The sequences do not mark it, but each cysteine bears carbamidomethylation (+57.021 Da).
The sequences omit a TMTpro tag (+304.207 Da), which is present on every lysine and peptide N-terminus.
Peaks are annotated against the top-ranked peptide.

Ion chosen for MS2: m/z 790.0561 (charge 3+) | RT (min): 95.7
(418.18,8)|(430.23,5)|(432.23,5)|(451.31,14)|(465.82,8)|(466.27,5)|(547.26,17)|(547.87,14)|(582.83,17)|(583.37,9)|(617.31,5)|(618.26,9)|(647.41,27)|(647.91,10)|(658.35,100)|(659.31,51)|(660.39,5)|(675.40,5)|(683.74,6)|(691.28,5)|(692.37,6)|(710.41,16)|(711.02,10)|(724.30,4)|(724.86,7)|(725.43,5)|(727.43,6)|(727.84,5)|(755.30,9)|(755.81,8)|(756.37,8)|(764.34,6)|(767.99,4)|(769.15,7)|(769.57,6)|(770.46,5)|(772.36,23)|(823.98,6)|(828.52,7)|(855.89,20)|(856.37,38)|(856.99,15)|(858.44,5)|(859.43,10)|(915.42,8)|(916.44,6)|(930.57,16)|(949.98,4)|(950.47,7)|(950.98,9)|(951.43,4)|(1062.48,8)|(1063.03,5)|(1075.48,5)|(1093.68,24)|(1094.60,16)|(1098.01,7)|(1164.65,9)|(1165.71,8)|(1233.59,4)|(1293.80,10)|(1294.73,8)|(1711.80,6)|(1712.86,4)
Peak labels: 432.23: y3+ +WAR, 658.35: y5+ +PE, 858.44: y7+ +AE, 915.42: y8+ +G, 1075.48: y9+ +C, 755.30: y13++, 675.40: b4+, 859.43: b6+ +LA, 930.57: b7+ +A, 465.82: b7++, 1093.68: b8+ +Y, 1164.65: b9+ +A, 582.83: b9++, 1293.80: b10+ +E, 727.43: b11++ +C, 856.37: b14++ +GAE, 711.02: y12-H2O++, 647.41: b10++ or a4+, 659.31: y5+ isotope, 916.44: y8+ isotope, 1094.60: b8+ isotope, 1165.71: b9+ isotope, 1294.73: b10+ isotope
ID: ALADLAAYAECGAEPEWAR (confidence 0.99)
Mods: only the fixed ones | Calculated mass: 2367.1490 Da | Intensity explained: 55% | Cleavages seen: 10 of 18 | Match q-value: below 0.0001 | Species: Streptomyces formicae

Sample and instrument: Biological source: Streptomyces formicae. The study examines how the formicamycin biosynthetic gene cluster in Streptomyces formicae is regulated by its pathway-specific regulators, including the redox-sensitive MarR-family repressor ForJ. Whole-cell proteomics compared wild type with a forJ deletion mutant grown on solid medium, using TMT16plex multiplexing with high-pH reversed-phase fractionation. Cleaved with trypsin. MS/MS on Orbitrap Eclipse, fragmentation by CID. The fragment scans are low resolution (about ±0.5 m/z).